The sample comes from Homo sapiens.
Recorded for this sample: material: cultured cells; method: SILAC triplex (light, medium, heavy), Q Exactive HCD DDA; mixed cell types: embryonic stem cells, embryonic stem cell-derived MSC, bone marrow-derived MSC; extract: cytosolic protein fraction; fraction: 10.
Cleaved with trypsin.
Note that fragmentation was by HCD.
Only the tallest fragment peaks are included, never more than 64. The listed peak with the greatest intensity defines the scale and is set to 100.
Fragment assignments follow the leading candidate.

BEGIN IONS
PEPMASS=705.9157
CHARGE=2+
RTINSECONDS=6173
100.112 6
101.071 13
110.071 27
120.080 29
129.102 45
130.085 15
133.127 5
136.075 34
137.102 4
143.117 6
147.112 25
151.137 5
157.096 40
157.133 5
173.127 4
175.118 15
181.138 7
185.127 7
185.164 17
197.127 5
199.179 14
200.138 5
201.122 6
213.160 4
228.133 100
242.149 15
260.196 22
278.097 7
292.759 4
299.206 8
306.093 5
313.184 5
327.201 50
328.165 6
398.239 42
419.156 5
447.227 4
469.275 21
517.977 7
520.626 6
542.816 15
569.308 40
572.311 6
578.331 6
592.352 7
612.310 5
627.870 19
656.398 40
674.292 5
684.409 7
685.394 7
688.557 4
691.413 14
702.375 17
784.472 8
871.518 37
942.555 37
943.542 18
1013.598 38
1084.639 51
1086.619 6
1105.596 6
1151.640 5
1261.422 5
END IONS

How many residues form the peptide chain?
14 residues in total.

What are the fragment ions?
ion	m/z
y1 +K	147.11
y2 +I	260.20
y6	656.40
y8 +SK	871.52
y9 +A	942.56
y10 +A	1013.60
y11 +A	1084.64
y11++	542.82
y12++ +V	592.35
y13++ +A	627.87
b1 +[+43.0058]-I	157.10
b2 +A	228.13
b3 +V	327.20
b4 +A	398.24
b5 +A	469.28
b12	1151.64
y1-NH3	130.09
a1	129.10
a2	200.14
a3	299.21
int. AVA	242.15
int. SKP	313.18

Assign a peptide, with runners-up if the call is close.
[+43.0058]-IAVAAASKPAVEIK
Confidence in the match: 0.99

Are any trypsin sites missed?
Missed cleavages: none.

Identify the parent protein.
Cellular retinoic acid-binding protein 2 (CRABP2, P29373), residues 32 to 45.